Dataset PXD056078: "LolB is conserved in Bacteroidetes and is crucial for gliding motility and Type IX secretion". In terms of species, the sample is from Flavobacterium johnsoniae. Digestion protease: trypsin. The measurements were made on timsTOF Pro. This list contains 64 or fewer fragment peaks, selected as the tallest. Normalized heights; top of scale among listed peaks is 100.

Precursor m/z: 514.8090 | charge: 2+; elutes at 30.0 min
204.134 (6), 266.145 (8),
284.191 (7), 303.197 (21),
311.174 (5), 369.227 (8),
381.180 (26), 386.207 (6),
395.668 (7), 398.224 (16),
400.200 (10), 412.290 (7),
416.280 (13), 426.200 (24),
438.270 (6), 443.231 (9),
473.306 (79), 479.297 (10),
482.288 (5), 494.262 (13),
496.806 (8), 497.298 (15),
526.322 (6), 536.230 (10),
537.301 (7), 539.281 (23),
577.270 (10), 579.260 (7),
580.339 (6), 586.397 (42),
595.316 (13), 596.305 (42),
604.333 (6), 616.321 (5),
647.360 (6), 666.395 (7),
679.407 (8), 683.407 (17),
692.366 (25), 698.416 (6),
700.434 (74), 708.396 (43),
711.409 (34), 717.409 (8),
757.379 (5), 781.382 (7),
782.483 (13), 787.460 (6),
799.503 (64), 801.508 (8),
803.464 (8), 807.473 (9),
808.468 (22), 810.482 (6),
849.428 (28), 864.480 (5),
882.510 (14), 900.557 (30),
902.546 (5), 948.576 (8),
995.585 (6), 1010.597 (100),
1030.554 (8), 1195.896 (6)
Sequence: QTVNIGLVGK - 99%
Modifications: none
Formula: C45H81N13O14
Precursor mass error: +0.8 ppm
Explained intensity: 53%
Cleavages seen: 9 of 9
Taxon: Flavobacterium johnsoniae
Observed mass: 1027.603 Da
Stretches of unproven order: none
Peaks accounted for: 204.134 -> y2, 303.197 -> y3, 311.174 -> b3-H2O, 416.280 -> y4, 426.200 -> b4-NH3, 443.231 -> b4, 473.306 -> y5, 539.281 -> b5-NH3, 586.397 -> y6, 595.316 -> b6-H2O, 596.305 -> b6-NH3, 683.407 -> y7-NH3, 700.434 -> y7, 708.396 -> b7-H2O, 782.483 -> y8-NH3, 799.503 -> y8, 807.473 -> b8-H2O, 808.468 -> b8-NH3, 864.480 -> b9-H2O, 882.510 -> b9, 900.557 -> y9